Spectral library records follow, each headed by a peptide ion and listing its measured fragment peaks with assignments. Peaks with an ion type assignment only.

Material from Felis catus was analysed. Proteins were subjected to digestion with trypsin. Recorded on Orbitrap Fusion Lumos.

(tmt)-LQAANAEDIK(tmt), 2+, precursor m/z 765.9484
mz 102.055 intens 9 <immonium E>,
mz 230.169 intens 100 <tag ion>,
mz 315.258 intens 23 <a1>,
mz 343.253 intens 32 <b1>,
mz 376.275 intens 73 <y1>,
mz 471.312 intens 29 <b2>,
mz 489.359 intens 65 <y2>,
mz 514.355 intens 8 <a3>,
mz 542.350 intens 22 <b3>,
mz 585.825 intens 20 <y9-H2O(2+)>,
mz 604.386 intens 15 <y3>,
mz 613.387 intens 23 <b4>,
mz 727.431 intens 18 <b5>,
mz 733.426 intens 13 <y4>,
mz 757.430 intens 19 <prec-NH3(2+)>,
mz 798.469 intens 7 <b6>,
mz 804.466 intens 12 <y5>,
mz 927.505 intens 15 <b7>,
mz 989.547 intens 18 <y7>,
mz 1042.535 intens 65 <b8>,
mz 1060.580 intens 18 <y8>,
mz 1155.620 intens 11 <b9>,
mz 1170.641 intens 52 <y9-H2O>,
mz 1171.619 intens 12 <y9-NH3>,
mz 1188.635 intens 18 <y9>
Match confidence: high, 99%

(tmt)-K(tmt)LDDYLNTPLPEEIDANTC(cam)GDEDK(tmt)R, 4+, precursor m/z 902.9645
mz 175.118 intens 10 <y1>,
mz 199.107 intens 10 <internal TP>,
mz 227.102 intens 10 <internal PE>,
mz 230.169 intens 40 <tag ion>,
mz 266.691 intens 17 <y2(2+)>,
mz 356.144 intens 17 <internal PEE>,
mz 408.273 intens 19 <b3(2+)>,
mz 465.786 intens 60 <b4(2+)>,
mz 532.375 intens 29 <y2>,
mz 547.317 intens 33 <b5(2+)>,
mz 584.254 intens 7 <internal PEEID>,
mz 587.425 intens 6 <b1>,
mz 603.860 intens 28 <b6(2+)>,
mz 659.969 intens 8 <y15(3+)>,
mz 660.881 intens 60 <b7(2+)>,
mz 697.829 intens 28 <y10(2+)>,
mz 702.399 intens 26 <b8-H2O(2+)>,
mz 711.404 intens 35 <b8(2+)>,
mz 755.343 intens 17 <y11(2+)>,
mz 811.884 intens 18 <y12(2+)>,
mz 816.470 intens 10 <b10(2+)>,
mz 876.408 intens 10 <y13(2+)>,
mz 930.563 intens 12 <b4>,
mz 940.928 intens 8 <y14(2+)>,
mz 980.445 intens 8 <y15-H2O(2+)>,
mz 989.453 intens 100 <y15(2+)>,
mz 1045.992 intens 10 <y16(2+)>,
mz 1093.629 intens 9 <b5>,
mz 1094.519 intens 23 <y17(2+)>,
mz 1206.709 intens 7 <b6>,
mz 1320.752 intens 10 <b7>,
mz 1421.795 intens 6 <b8>
Match confidence: high, 99%